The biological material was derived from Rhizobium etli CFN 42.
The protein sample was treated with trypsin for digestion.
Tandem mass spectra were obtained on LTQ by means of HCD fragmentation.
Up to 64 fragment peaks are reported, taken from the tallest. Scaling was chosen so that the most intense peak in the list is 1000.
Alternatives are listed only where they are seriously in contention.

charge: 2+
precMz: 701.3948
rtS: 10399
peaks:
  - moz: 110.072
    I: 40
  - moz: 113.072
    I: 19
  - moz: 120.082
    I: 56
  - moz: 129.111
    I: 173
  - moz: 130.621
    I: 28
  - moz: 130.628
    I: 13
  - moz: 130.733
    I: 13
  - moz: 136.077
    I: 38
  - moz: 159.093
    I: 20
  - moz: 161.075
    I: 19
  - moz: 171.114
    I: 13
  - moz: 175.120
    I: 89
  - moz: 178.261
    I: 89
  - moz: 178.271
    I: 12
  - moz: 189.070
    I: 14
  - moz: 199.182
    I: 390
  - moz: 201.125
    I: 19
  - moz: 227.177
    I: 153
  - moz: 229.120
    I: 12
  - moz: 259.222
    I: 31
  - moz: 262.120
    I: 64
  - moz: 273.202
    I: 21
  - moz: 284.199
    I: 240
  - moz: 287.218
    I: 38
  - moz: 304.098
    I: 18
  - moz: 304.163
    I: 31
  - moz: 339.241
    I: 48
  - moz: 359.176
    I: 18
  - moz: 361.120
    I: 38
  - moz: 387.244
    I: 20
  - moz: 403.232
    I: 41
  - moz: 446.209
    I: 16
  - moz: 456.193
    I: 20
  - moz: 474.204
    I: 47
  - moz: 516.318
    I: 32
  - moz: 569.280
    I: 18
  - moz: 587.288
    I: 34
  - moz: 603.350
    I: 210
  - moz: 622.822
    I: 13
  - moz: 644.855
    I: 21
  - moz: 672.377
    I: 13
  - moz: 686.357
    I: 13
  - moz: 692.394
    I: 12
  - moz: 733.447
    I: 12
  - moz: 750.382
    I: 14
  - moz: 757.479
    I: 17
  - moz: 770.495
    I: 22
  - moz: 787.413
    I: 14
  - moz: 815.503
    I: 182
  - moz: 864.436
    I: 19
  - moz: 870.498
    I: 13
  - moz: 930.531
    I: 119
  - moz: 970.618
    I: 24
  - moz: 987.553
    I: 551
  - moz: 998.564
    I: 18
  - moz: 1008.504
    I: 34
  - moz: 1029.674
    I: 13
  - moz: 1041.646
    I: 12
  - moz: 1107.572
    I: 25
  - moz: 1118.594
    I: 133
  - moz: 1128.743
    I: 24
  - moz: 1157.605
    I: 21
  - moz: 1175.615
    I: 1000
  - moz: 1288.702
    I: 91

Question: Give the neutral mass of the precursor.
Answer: Computed: 1400.775 Da. Method: (m/z − 1.00728) × 2.

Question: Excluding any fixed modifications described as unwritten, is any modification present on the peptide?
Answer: None.

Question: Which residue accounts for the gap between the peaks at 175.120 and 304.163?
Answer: The peaks are 129.043 apart, matching glutamate (E) with residue mass 129.043.

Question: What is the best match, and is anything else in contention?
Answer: ILGMGDIVSLVER
Match probability: 99%
Alternative assignments: n/a

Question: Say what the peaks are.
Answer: internal GM-CO at 161.075, internal LG at 171.114, y1+ at 175.120, internal GM at 189.070, a2+ at 199.182, internal SL at 201.125, b2+ at 227.177, internal DI at 229.120, b3+ at 284.199, internal MGD at 304.098, y2+ at 304.163, internal LGMG at 359.176, internal GMGD at 361.120, y3+ at 403.232, y4+ at 516.318, b6-H2O+ at 569.280, b6+ at 587.288, y5+ at 603.350, y12++ at 644.855, precursor-H2O++ at 692.394, y7+ at 815.503, y8+ at 930.531, y9+ at 987.553, y10+ at 1118.594, y11-H2O+ at 1157.605, y11+ at 1175.615, y12+ at 1288.702

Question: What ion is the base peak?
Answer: That peak, m/z 1175.615, is y11+: the last 11 residues (GMGDIVSLVER), charge 1+.

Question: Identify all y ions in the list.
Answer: y1, y2, y3, y4, y5, y7, y8, y9, y10, y11 and y12.

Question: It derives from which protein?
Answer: Signal recognition particle protein (ffh, Q2K384), residues 294 to 306.

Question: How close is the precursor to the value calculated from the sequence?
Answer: The expected m/z is 701.3921, making the error +3.8 ppm.